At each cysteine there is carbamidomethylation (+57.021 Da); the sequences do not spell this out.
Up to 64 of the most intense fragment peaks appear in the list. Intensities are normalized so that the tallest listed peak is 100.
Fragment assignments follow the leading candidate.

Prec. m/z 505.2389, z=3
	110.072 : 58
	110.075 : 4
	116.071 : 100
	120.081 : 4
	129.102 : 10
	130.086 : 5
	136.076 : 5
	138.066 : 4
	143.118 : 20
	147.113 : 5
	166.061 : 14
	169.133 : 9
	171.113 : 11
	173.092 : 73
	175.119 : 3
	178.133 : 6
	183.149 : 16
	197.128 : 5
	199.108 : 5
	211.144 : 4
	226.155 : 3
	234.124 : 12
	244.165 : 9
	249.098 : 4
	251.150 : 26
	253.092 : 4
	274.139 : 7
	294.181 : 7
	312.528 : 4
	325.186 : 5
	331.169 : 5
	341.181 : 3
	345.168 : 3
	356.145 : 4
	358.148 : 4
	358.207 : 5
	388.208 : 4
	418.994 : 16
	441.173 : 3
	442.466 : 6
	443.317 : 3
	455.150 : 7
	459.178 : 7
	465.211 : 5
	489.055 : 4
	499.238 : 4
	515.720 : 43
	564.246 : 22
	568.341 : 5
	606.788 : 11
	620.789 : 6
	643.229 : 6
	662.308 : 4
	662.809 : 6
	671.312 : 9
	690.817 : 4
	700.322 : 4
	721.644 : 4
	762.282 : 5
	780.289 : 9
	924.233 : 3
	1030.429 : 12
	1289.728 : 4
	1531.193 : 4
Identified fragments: 110.072 = imm. H, 116.071 = y1, 173.092 = y2, 183.149 = int. PL-CO, 211.144 = int. PL, 251.150 = b2, 253.092 = int. HD, 274.139 = y3, 388.208 = b3, 441.173 = int. STHD, 455.150 = int. HDSD, 499.238 = parent-H2O+++, 515.720 = b9++, 564.246 = b10++, 620.789 = b11++, 662.308 = b12-H2O++, 662.809 = b12-H2O++ isotope, 671.312 = b12++, 690.817 = b13-H2O++, 1030.429 = b9
Candidate: IHHSTHDSDPLTGP (0.99)
PTMs: none
Formula: C64H96N20O23
Mass error: -0.6 ppm
Intensity explained: 60%
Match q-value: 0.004

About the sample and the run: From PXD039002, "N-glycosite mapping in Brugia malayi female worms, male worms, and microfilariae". The biological source of the sample is Brugia malayi. Conditions of this sample: material: whole worms; time: adult male; treatment: PNGase F deglycosylation in 18O water; extract: total tryptic peptides (no enrichment). The proteins underwent trypsin digestion. The instrument used was Q Exactive.